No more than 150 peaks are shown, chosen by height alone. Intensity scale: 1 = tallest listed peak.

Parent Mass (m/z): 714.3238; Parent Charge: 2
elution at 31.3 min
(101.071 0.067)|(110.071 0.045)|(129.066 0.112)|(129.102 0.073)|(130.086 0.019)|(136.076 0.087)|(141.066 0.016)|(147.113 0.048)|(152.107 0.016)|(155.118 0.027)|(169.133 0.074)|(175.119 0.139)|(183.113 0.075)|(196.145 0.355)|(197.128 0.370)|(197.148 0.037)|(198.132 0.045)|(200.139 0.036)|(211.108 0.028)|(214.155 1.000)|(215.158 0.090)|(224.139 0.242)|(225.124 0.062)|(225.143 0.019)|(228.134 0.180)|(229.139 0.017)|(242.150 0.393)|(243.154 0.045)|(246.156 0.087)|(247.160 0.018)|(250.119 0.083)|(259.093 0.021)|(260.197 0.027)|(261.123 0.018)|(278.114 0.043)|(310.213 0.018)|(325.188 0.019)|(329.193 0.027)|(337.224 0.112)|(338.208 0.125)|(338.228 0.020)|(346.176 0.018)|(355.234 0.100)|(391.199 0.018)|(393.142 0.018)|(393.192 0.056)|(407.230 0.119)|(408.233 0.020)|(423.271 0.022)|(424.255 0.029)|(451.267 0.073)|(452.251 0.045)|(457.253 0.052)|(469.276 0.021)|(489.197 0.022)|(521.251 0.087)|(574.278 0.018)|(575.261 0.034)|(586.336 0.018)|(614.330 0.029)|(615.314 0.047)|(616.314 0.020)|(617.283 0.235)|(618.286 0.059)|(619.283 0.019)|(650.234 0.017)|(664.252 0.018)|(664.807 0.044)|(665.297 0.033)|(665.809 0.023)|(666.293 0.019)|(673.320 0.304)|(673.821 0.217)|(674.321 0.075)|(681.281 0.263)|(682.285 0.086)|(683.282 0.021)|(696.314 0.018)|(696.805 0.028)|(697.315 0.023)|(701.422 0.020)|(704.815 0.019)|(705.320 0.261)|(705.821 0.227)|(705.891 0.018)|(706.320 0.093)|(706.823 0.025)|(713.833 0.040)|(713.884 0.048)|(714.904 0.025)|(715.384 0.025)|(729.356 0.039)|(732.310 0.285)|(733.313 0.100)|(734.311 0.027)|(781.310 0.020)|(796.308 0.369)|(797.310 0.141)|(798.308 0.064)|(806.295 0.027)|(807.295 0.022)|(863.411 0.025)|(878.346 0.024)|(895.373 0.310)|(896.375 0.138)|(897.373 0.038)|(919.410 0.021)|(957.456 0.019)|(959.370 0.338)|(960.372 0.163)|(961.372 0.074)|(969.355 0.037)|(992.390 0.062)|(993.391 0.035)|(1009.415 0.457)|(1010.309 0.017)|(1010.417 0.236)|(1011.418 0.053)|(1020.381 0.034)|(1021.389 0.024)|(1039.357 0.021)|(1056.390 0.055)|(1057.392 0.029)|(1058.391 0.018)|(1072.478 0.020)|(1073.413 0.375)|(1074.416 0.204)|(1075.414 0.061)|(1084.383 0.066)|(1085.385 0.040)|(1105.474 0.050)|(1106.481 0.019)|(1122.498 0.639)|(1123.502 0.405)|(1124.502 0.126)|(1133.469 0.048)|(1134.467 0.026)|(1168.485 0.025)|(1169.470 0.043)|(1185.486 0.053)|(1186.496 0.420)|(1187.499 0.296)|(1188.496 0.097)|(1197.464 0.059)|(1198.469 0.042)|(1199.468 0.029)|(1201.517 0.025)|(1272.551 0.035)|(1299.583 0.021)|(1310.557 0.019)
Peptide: QILNYDC(cam)QM(ox)AR (80%); else QIINYDC(cam)QM(ox)AR (20%)
I/L variants: identical fragment masses.
Neutral mass: 1426.633 Da
Peak annotations (best match): 101.07 a1+; 136.08 immonium Y; 175.12 y1+; 200.14 internal-LN-CO; 214.16 a2+; 215.16 a2+ iso1; 224.14 b2-H2O+; 225.12 b2-NH3+; 225.14 b2-H2O+ iso1; 228.13 internal-LN; 229.14 internal-LN iso1; 242.15 b2+; 243.15 b2+ iso1; 246.16 y2+; 247.16 y2+ iso1; 250.12 internal-NY-CO; 278.11 internal-NY; 329.19 y3-CH4SO+; 337.22 b3-H2O+; 338.21 b3-NH3+; 338.23 b3-H2O+ iso1; 355.23 b3+; 391.20 internal-LNY; 393.14 internal-NYD; 393.19 y3+; 451.27 b4-H2O+; 452.25 b4-NH3+; 457.25 y4-CH4SO+; 469.28 b4+; 521.25 y4+; 614.33 b5-H2O+; 615.31 b5-NH3+; 616.31 b5-NH3+ iso1; 617.28 y5-CH4SO+; 618.29 y5-CH4SO+ iso1; 619.28 y5-CH4SO+ iso2; 664.25 y5-NH3+; 681.28 y5+; 682.29 y5+ iso1; 683.28 y5+ iso2; 705.32 precursor-H2O++; 705.82 precursor-H2O++ iso1; 706.32 precursor-H2O++ iso2; 706.82 precursor-H2O++ iso3; 729.36 b6-H2O+; 732.31 y6-CH4SO+; 733.31 y6-CH4SO+ iso1; 734.31 y6-CH4SO+ iso2; 796.31 y6+; 797.31 y6+ iso1; 798.31 y6+ iso2; 895.37 y7-CH4SO+; 896.38 y7-CH4SO+ iso1; 897.37 y7-CH4SO+ iso2; 959.37 y7+; 960.37 y7+ iso1; 961.37 y7+ iso2; 1009.42 y8-CH4SO+; 1010.42 y8-CH4SO+ iso1; 1011.42 y8-CH4SO+ iso2; 1056.39 y8-NH3+; 1057.39 y8-NH3+ iso1; 1058.39 y8-NH3+ iso2; 1073.41 y8+; 1074.42 y8+ iso1; 1075.41 y8+ iso2; 1122.50 y9-CH4SO+; 1123.50 y9-CH4SO+ iso1; 1124.50 y9-CH4SO+ iso2; 1168.49 y9-H2O+; 1169.47 y9-NH3+; 1186.50 y9+; 1187.50 y9+ iso1; 1188.50 y9+ iso2; 1299.58 y10+

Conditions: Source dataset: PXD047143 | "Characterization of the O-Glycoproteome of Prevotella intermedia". The biological source of the sample is Prevotella intermedia ATCC 25611 = DSM 20706. Sample details: strain: ATCC 25611. enzyme=trypsin. Instrument for these spectra: Orbitrap Fusion Lumos.